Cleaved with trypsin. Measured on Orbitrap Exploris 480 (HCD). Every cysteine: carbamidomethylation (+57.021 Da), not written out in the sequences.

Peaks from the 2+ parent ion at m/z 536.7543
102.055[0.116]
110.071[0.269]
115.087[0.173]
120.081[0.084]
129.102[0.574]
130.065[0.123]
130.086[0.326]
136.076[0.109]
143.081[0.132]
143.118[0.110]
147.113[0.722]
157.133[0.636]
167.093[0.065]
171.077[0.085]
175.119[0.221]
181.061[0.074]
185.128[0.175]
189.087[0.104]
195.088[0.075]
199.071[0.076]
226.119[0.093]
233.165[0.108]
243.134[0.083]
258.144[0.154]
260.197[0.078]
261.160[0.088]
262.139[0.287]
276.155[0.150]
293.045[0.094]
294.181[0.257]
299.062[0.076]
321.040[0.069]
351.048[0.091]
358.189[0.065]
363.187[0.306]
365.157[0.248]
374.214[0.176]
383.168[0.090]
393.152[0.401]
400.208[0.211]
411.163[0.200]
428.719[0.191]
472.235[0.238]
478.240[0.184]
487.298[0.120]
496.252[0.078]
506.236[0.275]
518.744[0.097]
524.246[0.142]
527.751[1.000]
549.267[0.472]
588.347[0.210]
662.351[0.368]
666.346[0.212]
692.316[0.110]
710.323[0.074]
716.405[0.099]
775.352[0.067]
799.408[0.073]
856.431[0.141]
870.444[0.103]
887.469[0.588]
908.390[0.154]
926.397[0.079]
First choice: ESGHIWTDK - 0.99
Formula: C47H69N13O16; Share of listed intensity explained: 57%; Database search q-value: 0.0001; Order taken from the database: none
Assigned peaks: 102.055 a(1) | 110.071 imm. H | 129.102 y(1)-H2O | 130.086 y(1)-NH3 | 147.113 y(1) | 167.093 int GH-CO | 189.087 a(2) | 195.088 int GH | 199.071 b(2)-H2O | 262.139 y(2) | 363.187 y(3) | 383.168 a(4) | 393.152 b(4)-H2O | 400.208 y(6)²⁺ | 411.163 b(4) | 428.719 y(7)²⁺ | 472.235 y(8)²⁺ | 496.252 a(5) | 506.236 b(5)-H2O | 524.246 b(5) | 527.751 prec-H2O²⁺ | 549.267 y(4) | 662.351 y(5) | 692.316 b(6)-H2O | 710.323 b(6) | 799.408 y(6) | 856.431 y(7) | 908.390 b(8)-H2O | 926.397 b(8)